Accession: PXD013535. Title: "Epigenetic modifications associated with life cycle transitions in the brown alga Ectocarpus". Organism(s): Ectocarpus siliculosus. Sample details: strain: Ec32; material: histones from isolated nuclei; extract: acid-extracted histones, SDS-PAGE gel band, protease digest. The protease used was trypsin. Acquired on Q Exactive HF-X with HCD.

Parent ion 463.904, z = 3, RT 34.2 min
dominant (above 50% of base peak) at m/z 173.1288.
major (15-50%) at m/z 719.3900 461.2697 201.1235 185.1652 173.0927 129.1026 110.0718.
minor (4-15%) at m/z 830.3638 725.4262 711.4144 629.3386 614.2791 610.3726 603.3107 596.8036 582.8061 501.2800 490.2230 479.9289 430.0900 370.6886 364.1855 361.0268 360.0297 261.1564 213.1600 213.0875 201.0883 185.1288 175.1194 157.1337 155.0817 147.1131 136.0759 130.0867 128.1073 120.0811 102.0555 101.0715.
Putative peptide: SDRLGEDGVSLNK
Reliability: fairly confident
PTMs: none
Share of listed intensity explained: 17%
Backbone bonds with an ion: 4 of 12
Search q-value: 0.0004
Observed mass: 1388.690 Da
Peak assignments:
102.06: imm E
129.10: y1-H2O
130.09: y1-NH3
147.11: y1
261.16: y2
461.27: y4
830.36: b8